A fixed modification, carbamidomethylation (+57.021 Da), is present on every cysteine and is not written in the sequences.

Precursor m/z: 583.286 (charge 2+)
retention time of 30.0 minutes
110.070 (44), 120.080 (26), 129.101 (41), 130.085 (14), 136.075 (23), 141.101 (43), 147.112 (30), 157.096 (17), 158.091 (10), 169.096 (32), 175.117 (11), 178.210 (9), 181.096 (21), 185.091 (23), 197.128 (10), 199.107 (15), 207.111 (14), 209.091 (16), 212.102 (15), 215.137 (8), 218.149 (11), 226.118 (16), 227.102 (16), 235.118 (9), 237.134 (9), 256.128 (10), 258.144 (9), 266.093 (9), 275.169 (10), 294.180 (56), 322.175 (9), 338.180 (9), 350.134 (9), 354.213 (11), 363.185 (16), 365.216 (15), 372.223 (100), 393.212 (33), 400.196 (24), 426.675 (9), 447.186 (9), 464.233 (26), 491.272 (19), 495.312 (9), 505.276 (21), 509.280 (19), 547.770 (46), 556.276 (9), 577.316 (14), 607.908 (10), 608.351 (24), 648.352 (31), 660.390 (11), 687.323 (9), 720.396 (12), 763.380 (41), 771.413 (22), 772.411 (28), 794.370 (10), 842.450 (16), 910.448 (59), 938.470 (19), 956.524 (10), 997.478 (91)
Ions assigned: imm(F) (120.080), y1-18 (129.101), y1-17 (130.085), a2 (141.101), y1 (147.112), b2 (169.096), b3 (256.128), y2-18 (258.144), internal SFD (350.134), y3 (363.185), internal PSFD (447.186), y4 (464.233), y10^2+ (547.770), y5 (577.316), y6 (648.352), y7 (763.380), y8 (910.448), y9 (997.478)
Suggested sequence: APSFDALTSEK, 99%
Mods: none
Monoisotopic mass: 1164.5663 Da
Share of listed intensity explained: 40%
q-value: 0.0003
Species: Flavobacterium johnsoniae
Stretches of unproven order: S9-E10

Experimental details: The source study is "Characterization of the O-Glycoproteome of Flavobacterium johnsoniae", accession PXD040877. The sample was obtained from Flavobacterium johnsoniae UW101. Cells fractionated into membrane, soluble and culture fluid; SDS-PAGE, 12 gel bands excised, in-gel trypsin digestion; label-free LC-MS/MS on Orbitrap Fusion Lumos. Sample details: strain: UW101; material: soluble fraction; extract: SDS-PAGE gel bands, trypsin digest. The proteins underwent trypsin digestion. The instrument was Orbitrap Fusion Lumos.